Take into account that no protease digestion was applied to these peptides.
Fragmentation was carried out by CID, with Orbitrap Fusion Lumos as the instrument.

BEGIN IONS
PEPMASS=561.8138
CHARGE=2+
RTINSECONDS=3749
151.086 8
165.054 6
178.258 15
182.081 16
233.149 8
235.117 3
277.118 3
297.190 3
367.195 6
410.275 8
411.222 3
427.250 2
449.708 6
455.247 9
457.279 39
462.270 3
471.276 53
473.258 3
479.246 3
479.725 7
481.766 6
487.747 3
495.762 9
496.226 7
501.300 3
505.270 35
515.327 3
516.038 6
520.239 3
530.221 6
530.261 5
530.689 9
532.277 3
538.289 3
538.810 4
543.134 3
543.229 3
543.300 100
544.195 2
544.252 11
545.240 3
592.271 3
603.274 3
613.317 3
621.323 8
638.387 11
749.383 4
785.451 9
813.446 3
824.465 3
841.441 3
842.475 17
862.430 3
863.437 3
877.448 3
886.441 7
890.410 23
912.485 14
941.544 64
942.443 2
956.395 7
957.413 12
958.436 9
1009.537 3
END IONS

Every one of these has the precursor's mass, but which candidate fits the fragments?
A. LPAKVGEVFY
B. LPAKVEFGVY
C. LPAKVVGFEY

The answer is B, LPAKVEFGVY. b and y ions that find a matching peak: 8 for A, 11 for B and 8 for C.

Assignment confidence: 99%
Annotation: {"b9": 941.544, "b9^2": 471.276, "y9^2": 505.270, "b8": 842.475, "y1": 182.081, "y8": 912.485, "b6": 638.387, "b7": 785.451, "b4": 410.275, "b8-H2O": 824.465, "y9": 1009.537, "b9-H2O^2": 462.270, "y7": 841.441, "int(PAK)": 297.190}